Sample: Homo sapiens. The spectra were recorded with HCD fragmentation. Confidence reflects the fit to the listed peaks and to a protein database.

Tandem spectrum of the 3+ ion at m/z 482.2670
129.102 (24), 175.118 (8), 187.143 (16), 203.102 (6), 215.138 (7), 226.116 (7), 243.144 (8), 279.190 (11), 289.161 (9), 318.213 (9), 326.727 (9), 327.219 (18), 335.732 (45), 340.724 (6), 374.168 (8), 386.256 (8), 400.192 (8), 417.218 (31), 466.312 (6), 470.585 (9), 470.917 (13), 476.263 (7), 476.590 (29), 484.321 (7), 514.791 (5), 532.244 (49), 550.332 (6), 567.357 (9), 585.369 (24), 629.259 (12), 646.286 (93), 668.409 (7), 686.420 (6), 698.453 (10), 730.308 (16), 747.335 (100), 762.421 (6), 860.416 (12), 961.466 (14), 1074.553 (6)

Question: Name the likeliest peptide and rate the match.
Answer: KNKITITNDQNR
Confidence in the match: confident, 99%

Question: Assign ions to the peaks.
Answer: {"y1": 175.118, "int. IT-CO": 187.143, "int. IT": 215.138, "b2-NH3": 226.116, "b2": 243.144, "y2": 289.161, "b6-H2O²⁺": 340.724, "y6²⁺": 374.168, "y3-NH3": 400.192, "y3": 417.218, "b4-H2O": 466.312, "prec-H2O³⁺": 476.263, "prec-NH3³⁺": 476.590, "b4": 484.321, "b9²⁺": 514.791, "y4": 532.244, "b5-H2O": 567.357, "b5": 585.369, "y5-NH3": 629.259, "y5": 646.286, "b6": 698.453, "y6-NH3": 730.308, "y6": 747.335, "y7": 860.416, "y8": 961.466, "y9": 1074.553}

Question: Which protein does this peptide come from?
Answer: Endoplasmic reticulum chaperone BiP (HSPA5, P11021), residues 521 to 532.

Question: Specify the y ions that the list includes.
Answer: y1, y2, y3, y4, y5, y6, y7, y8 and y9.

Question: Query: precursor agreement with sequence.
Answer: Theoretical m/z 482.2671; mass error -0.2 ppm.

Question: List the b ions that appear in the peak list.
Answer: b2, b4, b5, b6 and b9.